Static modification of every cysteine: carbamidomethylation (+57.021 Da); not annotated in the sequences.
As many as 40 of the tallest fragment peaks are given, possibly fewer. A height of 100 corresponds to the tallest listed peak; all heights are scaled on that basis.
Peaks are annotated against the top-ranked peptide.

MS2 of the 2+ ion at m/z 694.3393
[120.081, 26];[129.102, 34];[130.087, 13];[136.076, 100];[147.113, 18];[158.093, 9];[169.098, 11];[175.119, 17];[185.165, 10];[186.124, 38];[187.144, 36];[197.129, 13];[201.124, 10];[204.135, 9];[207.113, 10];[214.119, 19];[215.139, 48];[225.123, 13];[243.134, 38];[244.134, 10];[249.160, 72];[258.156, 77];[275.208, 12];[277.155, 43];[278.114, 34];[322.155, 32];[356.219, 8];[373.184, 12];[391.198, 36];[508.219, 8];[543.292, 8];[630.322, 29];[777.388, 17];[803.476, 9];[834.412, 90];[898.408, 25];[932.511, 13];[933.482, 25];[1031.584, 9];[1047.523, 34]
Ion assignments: 136.076 immonium Y; 834.412 y8-CH4SO; 258.156 y2-CH4SO; 249.160 a2; 277.155 b2; 391.198 b3; 1047.523 y10-CH4SO; 322.155 y2; 630.322 y6-CH4SO; 120.081 immonium F; 933.482 b9-H2O; 898.408 y8; 777.388 y7-CH4SO; 175.119 y1; 373.184 b3-H2O; 158.093 y1-NH3; 543.292 y5-CH4SO; 508.219 y4
Putative IDs:
#1 IYNVGFSVADM(+15.99)R	99%
Modifications: oxidation on M11
Formula: C61H94N16O19S
Theoretical neutral mass: 1386.6602 Da
From protein: Lipoprotein, putative (TDE_1584, Q73MC5)
Protein positions: 146-157
Species: Treponema denticola
Observed mass: 1386.664 Da

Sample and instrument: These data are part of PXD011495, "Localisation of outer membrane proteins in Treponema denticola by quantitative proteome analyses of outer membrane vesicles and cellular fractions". The sample analysed here came from Treponema denticola ATCC 35405. Sample conditions: strain: ATCC 35405. Digestion was done with trypsin. Tandem mass spectra were obtained on Q Exactive by means of HCD fragmentation.